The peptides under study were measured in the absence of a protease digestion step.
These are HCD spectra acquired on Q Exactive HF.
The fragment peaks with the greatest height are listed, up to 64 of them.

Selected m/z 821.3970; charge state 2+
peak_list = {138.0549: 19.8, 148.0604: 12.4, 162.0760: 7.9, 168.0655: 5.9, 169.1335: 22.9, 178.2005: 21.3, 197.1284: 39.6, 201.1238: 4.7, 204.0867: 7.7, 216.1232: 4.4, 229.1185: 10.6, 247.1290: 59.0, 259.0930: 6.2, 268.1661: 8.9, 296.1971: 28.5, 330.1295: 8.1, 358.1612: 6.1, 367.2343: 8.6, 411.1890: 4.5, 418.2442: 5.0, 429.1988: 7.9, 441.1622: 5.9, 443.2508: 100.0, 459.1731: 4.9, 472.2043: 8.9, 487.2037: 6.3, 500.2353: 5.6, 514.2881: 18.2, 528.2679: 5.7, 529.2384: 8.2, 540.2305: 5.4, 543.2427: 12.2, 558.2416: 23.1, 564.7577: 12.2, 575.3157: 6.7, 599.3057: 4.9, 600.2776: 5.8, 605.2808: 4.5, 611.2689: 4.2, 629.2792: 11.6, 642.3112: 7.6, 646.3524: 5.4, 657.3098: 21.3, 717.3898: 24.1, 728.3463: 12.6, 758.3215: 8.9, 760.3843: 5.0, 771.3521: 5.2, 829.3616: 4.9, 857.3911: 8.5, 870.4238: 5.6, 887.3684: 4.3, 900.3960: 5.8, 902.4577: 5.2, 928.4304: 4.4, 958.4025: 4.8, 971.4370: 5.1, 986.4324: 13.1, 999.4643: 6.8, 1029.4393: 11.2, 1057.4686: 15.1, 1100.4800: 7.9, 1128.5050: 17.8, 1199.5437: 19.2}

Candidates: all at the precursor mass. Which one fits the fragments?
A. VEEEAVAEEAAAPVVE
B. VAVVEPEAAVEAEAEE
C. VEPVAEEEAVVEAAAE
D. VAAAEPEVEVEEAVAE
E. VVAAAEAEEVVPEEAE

A, peptide VEEEAVAEEAAAPVVE. Matched b and y ions per candidate: 15 for A, 1 for B, 2 for C, 1 for D and 2 for E.

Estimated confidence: 0.99
What each peak is: 148.0604 = y1+, 247.1290 = y2+, 443.2508 = y4+, 514.2881 = y5+, 229.1185 = b2+, 358.1612 = b3+, 487.2037 = b4+, 558.2416 = b5+, 657.3098 = b6+, 728.3463 = b7+, 857.3911 = b8+, 986.4324 = b9+, 1057.4686 = b10+, 1128.5050 = b11+, 1199.5437 = b12+, 540.2305 = b5-H2O+, 201.1238 = a2+, 169.1335 = int(PV-CO), 197.1284 = int(PV), 259.0930 = int(EE), 268.1661 = int(APV), 296.1971 = int(PVV), 330.1295 = int(EEA), 367.2343 = int(APVV), 429.1988 = int(EEAV), 459.1731 = int(EEEA)